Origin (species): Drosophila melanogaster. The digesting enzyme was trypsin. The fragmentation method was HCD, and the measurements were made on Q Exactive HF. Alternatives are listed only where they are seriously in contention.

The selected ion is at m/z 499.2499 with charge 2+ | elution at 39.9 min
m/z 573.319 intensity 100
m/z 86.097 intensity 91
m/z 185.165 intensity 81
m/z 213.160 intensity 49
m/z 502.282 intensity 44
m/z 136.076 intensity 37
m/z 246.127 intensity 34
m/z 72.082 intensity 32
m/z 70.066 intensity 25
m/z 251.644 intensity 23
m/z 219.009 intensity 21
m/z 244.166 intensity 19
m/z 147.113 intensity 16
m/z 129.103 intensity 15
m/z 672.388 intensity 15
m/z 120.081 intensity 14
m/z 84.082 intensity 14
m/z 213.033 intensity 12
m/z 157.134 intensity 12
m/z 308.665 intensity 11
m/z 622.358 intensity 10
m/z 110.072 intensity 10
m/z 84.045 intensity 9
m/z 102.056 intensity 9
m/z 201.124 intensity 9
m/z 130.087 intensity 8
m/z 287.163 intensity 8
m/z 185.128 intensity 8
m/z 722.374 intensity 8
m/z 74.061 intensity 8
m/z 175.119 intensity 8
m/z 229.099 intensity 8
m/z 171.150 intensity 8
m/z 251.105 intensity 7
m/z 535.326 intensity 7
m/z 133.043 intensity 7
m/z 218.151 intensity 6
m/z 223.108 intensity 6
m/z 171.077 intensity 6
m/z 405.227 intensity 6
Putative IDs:
* TDTGLSFEK	low
Fragment matches: 74.061 = a1+, 84.045 = imm(E-H2O), 84.082 = imm(K-NH3), 86.097 = imm(L/I), 102.056 = imm(E), 120.081 = imm(F), 129.103 = y1-H2O+, 130.087 = y1-NH3+, 147.113 = y1+